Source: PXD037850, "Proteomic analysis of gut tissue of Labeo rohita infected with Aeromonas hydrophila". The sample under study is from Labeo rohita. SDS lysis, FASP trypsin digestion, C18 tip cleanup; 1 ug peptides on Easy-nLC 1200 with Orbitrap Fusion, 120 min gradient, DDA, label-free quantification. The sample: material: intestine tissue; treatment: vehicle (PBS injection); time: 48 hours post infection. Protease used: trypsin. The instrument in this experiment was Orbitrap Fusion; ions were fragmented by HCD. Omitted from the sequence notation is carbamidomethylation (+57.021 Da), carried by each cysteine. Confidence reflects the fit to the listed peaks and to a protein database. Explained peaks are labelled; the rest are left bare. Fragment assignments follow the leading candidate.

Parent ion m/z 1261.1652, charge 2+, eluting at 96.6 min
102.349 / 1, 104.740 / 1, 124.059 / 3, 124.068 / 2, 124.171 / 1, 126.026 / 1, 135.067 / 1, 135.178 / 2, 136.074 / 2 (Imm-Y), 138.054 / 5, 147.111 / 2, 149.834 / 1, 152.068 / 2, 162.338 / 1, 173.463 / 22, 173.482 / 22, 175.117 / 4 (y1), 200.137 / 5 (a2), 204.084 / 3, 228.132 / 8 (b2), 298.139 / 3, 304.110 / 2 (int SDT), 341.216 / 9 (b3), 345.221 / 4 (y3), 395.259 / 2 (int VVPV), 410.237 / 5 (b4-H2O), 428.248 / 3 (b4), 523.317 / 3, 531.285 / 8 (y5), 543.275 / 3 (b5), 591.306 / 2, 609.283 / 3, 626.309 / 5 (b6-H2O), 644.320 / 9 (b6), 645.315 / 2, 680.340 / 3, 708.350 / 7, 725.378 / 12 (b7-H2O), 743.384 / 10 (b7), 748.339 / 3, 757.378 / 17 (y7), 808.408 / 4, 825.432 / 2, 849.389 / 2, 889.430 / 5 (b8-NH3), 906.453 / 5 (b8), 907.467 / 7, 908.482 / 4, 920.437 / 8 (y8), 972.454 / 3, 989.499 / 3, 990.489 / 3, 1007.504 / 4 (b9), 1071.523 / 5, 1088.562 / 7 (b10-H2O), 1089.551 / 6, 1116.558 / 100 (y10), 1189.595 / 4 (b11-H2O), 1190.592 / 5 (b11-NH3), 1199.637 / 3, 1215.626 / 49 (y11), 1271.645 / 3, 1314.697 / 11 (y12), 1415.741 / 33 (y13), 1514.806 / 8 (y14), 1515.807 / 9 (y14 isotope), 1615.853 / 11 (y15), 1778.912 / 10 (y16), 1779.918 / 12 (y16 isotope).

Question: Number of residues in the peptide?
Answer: Residues: 23.

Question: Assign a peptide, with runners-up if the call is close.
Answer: NLLSDTVYTVTVVPVYPEGEGLR, probability 99%